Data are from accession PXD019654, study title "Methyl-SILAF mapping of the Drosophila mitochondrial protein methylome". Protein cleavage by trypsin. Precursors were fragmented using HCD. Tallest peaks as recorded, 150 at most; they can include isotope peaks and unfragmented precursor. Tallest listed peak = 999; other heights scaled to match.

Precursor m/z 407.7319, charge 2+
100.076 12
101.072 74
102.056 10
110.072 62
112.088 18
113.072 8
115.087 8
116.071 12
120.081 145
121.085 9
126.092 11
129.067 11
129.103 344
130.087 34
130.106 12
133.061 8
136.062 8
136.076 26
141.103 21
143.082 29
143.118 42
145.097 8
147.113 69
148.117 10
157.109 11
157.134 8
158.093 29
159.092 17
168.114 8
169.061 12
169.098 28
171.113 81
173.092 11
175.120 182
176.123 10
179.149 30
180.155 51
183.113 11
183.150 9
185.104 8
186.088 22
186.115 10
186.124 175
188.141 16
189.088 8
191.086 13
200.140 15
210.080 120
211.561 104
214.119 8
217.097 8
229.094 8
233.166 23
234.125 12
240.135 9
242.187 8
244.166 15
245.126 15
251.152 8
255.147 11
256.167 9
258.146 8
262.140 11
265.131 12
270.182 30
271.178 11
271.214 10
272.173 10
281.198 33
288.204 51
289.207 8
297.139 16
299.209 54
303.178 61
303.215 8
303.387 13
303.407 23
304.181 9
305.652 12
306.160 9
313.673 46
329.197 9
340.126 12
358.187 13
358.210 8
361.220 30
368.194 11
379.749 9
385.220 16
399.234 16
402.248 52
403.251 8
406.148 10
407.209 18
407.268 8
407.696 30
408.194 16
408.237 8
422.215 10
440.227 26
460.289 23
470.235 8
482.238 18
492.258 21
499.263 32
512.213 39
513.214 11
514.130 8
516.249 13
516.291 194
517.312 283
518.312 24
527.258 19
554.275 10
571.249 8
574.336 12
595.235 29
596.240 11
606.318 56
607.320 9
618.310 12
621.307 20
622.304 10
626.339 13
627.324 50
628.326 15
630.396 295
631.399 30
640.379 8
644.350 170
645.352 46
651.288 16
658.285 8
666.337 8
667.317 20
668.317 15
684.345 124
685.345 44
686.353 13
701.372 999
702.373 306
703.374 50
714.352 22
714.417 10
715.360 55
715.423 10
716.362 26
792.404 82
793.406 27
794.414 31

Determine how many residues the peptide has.
A total of 7 residues.

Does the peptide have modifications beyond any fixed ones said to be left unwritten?
No.

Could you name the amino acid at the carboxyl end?
Arginine, symbol R.

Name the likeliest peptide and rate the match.
IGQNNLR
Confidence: confident

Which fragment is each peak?
101.072 (immonium Q), 112.088 (immonium R-17), 143.118 (a2), 157.109 (y1-18), 158.093 (y1-17), 171.113 (b2), 175.120 (y1), 176.123 (y1 13C), 271.178 (a3), 288.204 (y2), 289.207 (y2 13C), 385.220 (y3-17), 402.248 (y3), 403.251 (y3 13C), 470.235 (internal-QNNL), 499.263 (y4-17), 516.291 (y4), 527.258 (b5), 627.324 (y5-17), 628.326 (y5-17 13C), 644.350 (y5), 645.352 (y5 13C), 684.345 (y6-17), 685.345 (y6-17 13C), 686.353 (y6-17 13C2), 701.372 (y6), 702.373 (y6 13C), 703.374 (y6 13C2)

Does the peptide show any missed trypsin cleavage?
No.

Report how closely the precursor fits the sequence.
From the calculated m/z, 407.7301, an error of +4.4 ppm follows.

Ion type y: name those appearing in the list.
y1, y2, y3, y4, y5 and y6.

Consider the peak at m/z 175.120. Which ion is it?
m/z 175.120: y1, the last residue (R), charge 1+.